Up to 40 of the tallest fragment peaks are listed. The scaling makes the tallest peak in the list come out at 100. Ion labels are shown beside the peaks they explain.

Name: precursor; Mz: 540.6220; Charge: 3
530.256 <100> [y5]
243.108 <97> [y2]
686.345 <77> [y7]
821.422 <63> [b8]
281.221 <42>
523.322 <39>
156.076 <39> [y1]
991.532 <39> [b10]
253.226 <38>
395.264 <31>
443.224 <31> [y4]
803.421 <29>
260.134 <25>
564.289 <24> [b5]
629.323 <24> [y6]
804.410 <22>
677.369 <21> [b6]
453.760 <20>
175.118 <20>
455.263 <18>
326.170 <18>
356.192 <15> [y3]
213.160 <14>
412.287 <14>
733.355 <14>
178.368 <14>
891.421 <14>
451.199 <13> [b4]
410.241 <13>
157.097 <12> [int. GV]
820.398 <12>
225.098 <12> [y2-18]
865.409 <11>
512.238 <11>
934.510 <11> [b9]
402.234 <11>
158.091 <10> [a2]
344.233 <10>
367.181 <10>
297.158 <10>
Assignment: NAQHLLSGLGVSSLSH
Assignment confidence: 99%
Modifications: none
Elemental formula: C69H114N22O23
Mass error: +0.9 ppm
Matched intensity: 56%
Bond coverage: 11 of 15
Observed mass: 1618.844 Da
Termini: one end was not made by the enzyme
Order not shown by the fragments: N1-H4, S7-G8

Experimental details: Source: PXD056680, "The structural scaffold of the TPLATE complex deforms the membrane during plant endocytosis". Taxonomy: Arabidopsis thaliana. Digestion of the proteins employed trypsin.